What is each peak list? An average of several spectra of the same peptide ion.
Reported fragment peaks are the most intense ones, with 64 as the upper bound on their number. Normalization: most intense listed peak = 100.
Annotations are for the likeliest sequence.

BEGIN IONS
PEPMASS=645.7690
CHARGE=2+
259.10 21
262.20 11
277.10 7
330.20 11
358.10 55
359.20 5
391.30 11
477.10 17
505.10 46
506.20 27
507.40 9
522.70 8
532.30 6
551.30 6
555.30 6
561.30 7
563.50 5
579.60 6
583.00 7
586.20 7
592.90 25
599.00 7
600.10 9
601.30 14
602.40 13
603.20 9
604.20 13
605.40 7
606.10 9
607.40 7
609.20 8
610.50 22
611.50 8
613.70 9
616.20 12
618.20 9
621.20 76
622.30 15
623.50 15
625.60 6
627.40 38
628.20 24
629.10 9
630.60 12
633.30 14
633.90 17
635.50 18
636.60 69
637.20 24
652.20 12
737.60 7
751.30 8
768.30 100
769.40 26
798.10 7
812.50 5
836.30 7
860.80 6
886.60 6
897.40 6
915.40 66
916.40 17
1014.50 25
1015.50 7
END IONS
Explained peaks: y2 262.20, y3 391.30, y4 506.20, y5 621.20, y6 768.30, y7 915.40, y8 1014.50, b2 277.10, y5-NH3 604.20, y6-NH3 751.30, y7-H2O 897.40, b2-H2O 259.10, b3-H2O 358.10, b4-H2O 505.10, b5-H2O 652.20, precursor-H2O++ 636.60, b3-H2O M+1 359.20, y4 M+1 507.40, y5 M+1 622.30, y6 M+1 769.40, y7 M+1 916.40, y8 M+1 1015.50
Top hit: EM[Oxidation]VFFDDESR
Estimated probability: 0.99
Cleavages seen: 7 of 9; Protein: HAD-like hydrolase superfamily protein P8B7.31 (SPBP8B7.31, O94279); Species: Schizosaccharomyces pombe; Order not shown by the fragments: E1-M2, S9-R10

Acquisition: Sample organism: Schizosaccharomyces pombe. The spectra were recorded with CID fragmentation. MS2 resolution: low (0.5 m/z tolerance).